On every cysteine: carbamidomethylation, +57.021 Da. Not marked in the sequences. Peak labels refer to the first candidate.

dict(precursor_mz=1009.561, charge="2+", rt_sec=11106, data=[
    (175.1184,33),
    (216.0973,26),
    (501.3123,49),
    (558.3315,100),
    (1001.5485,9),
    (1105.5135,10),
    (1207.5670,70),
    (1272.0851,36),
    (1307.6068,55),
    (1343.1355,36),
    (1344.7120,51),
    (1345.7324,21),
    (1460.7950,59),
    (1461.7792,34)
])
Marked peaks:
- 175.12: y1
- 216.10: int GTG
- 558.33: y5
- 1001.55: y10
- 1344.71: y13
- 1460.80: b14
ID: GALYLRPFVIGTGDNIGVR (60%)

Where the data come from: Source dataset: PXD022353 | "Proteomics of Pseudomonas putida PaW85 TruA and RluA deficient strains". The analysed material came from Pseudomonas putida KT2440. Sample conditions: strain: PaW85 (KT2440 isogenic); material: whole cells; genotype: rluA deletion; medium: M9 glucose + casamino acids; time: mid-log phase. Protein cleavage by trypsin. The measurements were made on LTQ Orbitrap XL.